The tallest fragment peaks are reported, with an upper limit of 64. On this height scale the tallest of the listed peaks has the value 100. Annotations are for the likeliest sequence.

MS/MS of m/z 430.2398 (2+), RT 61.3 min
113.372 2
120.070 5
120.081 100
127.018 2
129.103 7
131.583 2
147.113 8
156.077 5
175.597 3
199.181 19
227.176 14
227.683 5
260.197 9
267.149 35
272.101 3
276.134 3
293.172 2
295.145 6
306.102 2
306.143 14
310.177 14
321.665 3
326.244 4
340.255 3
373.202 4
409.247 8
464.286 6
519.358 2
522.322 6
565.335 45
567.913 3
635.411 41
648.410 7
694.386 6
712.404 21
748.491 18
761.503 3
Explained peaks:
120.081: imm(F)
565.335: y5
267.149: a2
712.404: y6
306.143: int. FTG
260.197: y2
147.113: y1
129.103: y1-H2O
464.286: y4
694.386: y6-H2O
295.145: b2
Match: FFTGFLK (0.99)
Chemical formula: C45H62N8O9 | Error: +1.2 ppm | Bonds covered: 5 of 6 | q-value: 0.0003 | Protein match: Beta-1,3-galactosyltransferase 5 (B3GALT5, Q9Y2C3) | Residues: 179-185 | Organism: Homo sapiens | Precursor neutral mass: 858.465 Da | Residues whose order the peaks leave open: G4-F5

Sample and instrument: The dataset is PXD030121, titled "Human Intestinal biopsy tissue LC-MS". The sample was taken from Homo sapiens. Sample conditions: material: colon biopsy tissue; clinical group: severe ulcerative colitis; treatment: none (no infliximab history). For digestion, trypsin was used. MS/MS on Orbitrap Exploris 480, fragmentation by HCD.